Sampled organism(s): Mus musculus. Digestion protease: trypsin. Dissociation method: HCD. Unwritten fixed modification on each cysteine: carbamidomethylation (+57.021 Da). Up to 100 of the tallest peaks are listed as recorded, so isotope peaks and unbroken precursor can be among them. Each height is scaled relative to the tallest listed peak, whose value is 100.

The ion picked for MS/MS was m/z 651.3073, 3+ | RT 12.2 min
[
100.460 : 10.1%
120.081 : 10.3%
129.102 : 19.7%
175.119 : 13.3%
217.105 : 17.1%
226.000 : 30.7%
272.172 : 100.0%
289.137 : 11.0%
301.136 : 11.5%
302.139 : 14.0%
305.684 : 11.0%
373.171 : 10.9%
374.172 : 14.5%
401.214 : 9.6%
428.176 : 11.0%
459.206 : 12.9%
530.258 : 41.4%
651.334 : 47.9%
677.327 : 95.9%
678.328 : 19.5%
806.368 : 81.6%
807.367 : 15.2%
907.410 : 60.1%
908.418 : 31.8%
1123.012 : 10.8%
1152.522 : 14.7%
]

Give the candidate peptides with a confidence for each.
1. KVSHQGYGSTTEFEEPR (confidence 99%)

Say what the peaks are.
175.119 y1, 272.172 y2, 401.214 y3, 530.258 y4, 677.327 y5, 806.368 y6, 907.410 y7, 1152.522 y10, 120.081 immonium F, 678.328 y5 iso1, 807.367 y6 iso1, 908.418 y7 iso1

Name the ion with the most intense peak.
What appears at m/z 272.172 is y2, namely the last 2 residues (PR), charge 1+.

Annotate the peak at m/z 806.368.
The m/z 806.368 peak is y6, meaning the last 6 residues (EFEEPR), charge 1+.

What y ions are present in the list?
y1, y2, y3, y4, y5, y6, y7 and y10.

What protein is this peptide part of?
Alpha-2-macroglobulin receptor-associated protein (Lrpap1, P55302), residues 243 to 259.